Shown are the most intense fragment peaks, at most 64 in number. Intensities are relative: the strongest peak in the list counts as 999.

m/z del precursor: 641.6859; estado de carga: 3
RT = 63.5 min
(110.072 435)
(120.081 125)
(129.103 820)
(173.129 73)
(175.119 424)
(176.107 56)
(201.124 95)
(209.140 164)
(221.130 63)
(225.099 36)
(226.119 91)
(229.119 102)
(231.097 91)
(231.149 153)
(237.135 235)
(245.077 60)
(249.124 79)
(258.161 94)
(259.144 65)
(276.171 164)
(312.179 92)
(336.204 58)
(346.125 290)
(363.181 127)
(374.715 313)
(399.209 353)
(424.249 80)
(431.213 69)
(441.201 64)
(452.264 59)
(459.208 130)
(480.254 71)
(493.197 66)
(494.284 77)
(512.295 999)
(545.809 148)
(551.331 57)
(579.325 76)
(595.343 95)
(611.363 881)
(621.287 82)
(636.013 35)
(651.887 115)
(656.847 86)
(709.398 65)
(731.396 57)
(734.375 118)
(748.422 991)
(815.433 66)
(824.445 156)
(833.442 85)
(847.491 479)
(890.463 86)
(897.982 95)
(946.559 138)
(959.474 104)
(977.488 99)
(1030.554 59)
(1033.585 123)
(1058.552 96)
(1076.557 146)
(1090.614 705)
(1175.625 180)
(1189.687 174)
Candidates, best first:
1) KFTEDLVGSVVHVLSHR (prob. 0.99)
Modifications: none; Chemical formula: C86H139N25O25; Theoretical neutral mass: 1922.0374 Da; Precursor mass error: -0.8 ppm; Share of listed intensity explained: 85%; Bonds covered: 15 of 16; From protein: MTOR-associated protein MEAK7 (MEAK7, Q6P9B6); Location: 128-144; Organism: Homo sapiens
Annotation: [(175.119, "y1"), (312.179, "y2"), (399.209, "y3"), (512.295, "y4"), (611.363, "y5"), (748.422, "y6"), (374.715, "y6++"), (847.491, "y7"), (424.249, "y7++"), (946.559, "y8"), (1033.585, "y9"), (1090.614, "y10"), (545.809, "y10++"), (1189.687, "y11"), (595.343, "y11++"), (651.887, "y12++"), (709.398, "y13++"), (824.445, "y15++"), (897.982, "y16++"), (276.171, "b2"), (621.287, "b5"), (734.375, "b6"), (833.442, "b7"), (890.463, "b8"), (977.488, "b9"), (1076.557, "b10"), (1175.625, "b11"), (656.847, "b12++"), (494.284, "y4-H2O"), (731.396, "y6-NH3"), (258.161, "b2-H2O"), (259.144, "b2-NH3"), (815.433, "b7-H2O"), (1058.552, "b10-H2O"), (636.013, "p-NH3+++"), (173.129, "internal-LS-CO"), (201.124, "internal-LS"), (209.140, "internal-VH-CO"), (221.130, "internal-FT-CO"), (225.099, "internal-SH"), (229.119, "internal-DL"), (231.097, "internal-TE"), (237.135, "internal-VH"), (245.077, "internal-ED"), (249.124, "internal-FT"), (336.204, "internal-VVH"), (346.125, "internal-TED"), (459.208, "internal-TEDL"), (493.197, "internal-FTED"), (110.072, "imm H"), (120.081, "imm F")]

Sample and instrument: The sample was taken from Homo sapiens. MS2 fragmentation method: HCD.